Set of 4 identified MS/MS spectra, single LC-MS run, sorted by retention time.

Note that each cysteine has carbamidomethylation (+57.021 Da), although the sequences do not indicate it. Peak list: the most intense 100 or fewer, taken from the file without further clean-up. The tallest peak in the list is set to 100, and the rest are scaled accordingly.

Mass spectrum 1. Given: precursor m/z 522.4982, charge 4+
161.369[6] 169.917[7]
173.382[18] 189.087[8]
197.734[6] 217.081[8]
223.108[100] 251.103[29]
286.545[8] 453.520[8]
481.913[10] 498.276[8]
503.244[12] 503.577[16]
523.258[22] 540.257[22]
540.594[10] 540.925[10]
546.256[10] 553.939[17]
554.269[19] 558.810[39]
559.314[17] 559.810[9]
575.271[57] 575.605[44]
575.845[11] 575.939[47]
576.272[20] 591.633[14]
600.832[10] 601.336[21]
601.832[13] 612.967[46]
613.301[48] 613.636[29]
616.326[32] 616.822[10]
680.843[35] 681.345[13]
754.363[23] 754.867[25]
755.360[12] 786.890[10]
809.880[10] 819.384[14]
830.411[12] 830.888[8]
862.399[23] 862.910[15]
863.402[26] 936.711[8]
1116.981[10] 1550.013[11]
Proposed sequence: SYISEM[+15.9949]EN[+0.9840]GKETEQLRR - 0.90
Calculated mass: 2085.9637 Da
Explained intensity: 65%
Labelled peaks: 223.108 is a2 | 575.271 is y14+++ | 613.301 is y15+++ 13C | 575.939 is y14+++ 13C2 | 612.967 is y15+++ | 575.605 is y14+++ 13C | 558.810 is y9++ | 680.843 is y11++ | 616.326 is y10++ | 613.636 is y15+++ 13C2 | 251.103 is b2 | 754.867 is y12++ 13C | 754.363 is y12++ | 862.399 is y14++ | 576.272 is y14+++ 13C3 | 559.314 is y9++ 13C | 503.577 is y12+++ 13C | 681.345 is y11++ 13C | 503.244 is y12+++ | 809.880 is y13-H2O++ | 546.256 is y13+++ | 559.810 is y9++ 13C2 | 189.087 is int(SE-CO) | 217.081 is int(SE)

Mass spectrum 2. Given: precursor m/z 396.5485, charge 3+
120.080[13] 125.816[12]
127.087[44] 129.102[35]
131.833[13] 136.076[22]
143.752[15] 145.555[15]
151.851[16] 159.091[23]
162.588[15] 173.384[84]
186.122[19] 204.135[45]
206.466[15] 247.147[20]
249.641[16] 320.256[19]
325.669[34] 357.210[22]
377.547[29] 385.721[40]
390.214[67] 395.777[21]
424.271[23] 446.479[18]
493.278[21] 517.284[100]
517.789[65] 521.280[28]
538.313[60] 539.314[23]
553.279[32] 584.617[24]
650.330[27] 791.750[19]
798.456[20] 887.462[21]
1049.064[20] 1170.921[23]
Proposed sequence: GPLRNPYWGK - 0.99
Calculated mass: 1186.6247 Da
Explained intensity: 53%
Labelled peaks: 517.284 is y8++ | 390.214 is y3 | 517.789 is y8++ 13C | 538.313 is b5 | 204.135 is y2 | 127.087 is a2 | 129.102 is y1-H2O | 325.669 is y5++ | 553.279 is y4 | 521.280 is b5-NH3 | 650.330 is y5 | 159.091 is imm W | 424.271 is b4 | 539.314 is b5 13C | 136.076 is imm Y

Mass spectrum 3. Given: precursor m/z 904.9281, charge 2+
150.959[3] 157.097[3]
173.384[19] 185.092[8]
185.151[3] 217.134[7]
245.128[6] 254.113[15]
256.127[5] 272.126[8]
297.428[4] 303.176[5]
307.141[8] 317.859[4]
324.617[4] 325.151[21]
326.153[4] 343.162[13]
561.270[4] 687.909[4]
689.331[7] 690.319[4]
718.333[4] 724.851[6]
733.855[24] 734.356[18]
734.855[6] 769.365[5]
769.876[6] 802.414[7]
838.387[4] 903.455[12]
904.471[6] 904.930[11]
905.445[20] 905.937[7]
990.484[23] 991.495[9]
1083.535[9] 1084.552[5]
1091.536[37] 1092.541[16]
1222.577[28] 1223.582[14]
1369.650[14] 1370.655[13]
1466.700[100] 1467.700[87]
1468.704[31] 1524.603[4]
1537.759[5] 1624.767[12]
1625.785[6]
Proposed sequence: SPSAPFMTSTLQQ[+0.9840]EAGR - 0.90 / SPSAPFMTSTLQ[+0.9840]QEAGR - 0.10
Calculated mass: 1807.8411 Da
Explained intensity: 80%
Labelled peaks, taking the likeliest candidate: 1466.700 is y13 | 1467.700 is y13 13C | 1091.536 is y10 | 1468.704 is y13 13C2 | 1222.577 is y11 | 733.855 is y13++ | 990.484 is y9 | 325.151 is b4-H2O | 734.356 is y13++ 13C | 1092.541 is y10 13C | 254.113 is b3-H2O | 1223.582 is y11 13C | 1369.650 is y12 | 343.162 is b4 | 1370.655 is y12 13C | 1624.767 is y15 | 904.930 is parent++ | 991.495 is y9 13C | 272.126 is b3 | 185.092 is b2 | 802.414 is y7 | 689.331 is y6 | 217.134 is int(PF-CO) | 734.855 is y13++ 13C2 | 724.851 is y13-H2O++ | 245.128 is int(PF) | 769.365 is y14++ | 303.176 is y3 | 1537.759 is y14 | 561.270 is y5 | 718.333 is b7 | 326.153 is b4-H2O 13C | 157.097 is a2

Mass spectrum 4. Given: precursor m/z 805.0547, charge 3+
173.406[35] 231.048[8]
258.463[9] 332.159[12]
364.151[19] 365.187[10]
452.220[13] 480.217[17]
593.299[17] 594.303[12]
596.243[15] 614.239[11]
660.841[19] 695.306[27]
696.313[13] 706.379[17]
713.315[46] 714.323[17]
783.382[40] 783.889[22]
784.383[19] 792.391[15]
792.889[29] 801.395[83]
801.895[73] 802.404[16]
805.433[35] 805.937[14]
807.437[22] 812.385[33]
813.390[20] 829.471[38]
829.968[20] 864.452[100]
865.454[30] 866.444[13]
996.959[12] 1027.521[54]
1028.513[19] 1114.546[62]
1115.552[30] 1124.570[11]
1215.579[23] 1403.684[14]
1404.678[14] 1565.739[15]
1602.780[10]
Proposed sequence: VSYYQ[+0.9840]AVPTSTTSYGTIIN[+0.9840]SMK - 0.95
Calculated mass: 2412.1407 Da
Explained intensity: 67%
Labelled peaks: 864.452 is y8 | 801.395 is y15++ | 801.895 is y15++ 13C | 1114.546 is y10 | 1027.521 is y9 | 713.315 is b6 | 812.385 is b7 | 1115.552 is y10 13C | 865.454 is y8 13C | 792.889 is y15-NH3++ | 695.306 is b6-H2O | 1215.579 is y11 | 807.437 is y7 | 813.390 is b7 13C | 364.151 is int(YQ[+0.9840]A) | 593.299 is y5 | 714.323 is b6 13C | 706.379 is y6 | 480.217 is y4 | 792.391 is y15-H2O++ | 1404.678 is y13 13C | 1403.684 is y13 | 696.313 is b6-H2O 13C | 594.303 is y5 13C | 332.159 is b3-H2O | 365.187 is y3

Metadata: The biological source of the sample is Ferrimicrobium acidiphilum DSM 19497. The sample: strain: DSM 19497; material: cells. The proteins underwent trypsin digestion. The fragmentation method was HCD, and the measurements were made on Orbitrap Fusion.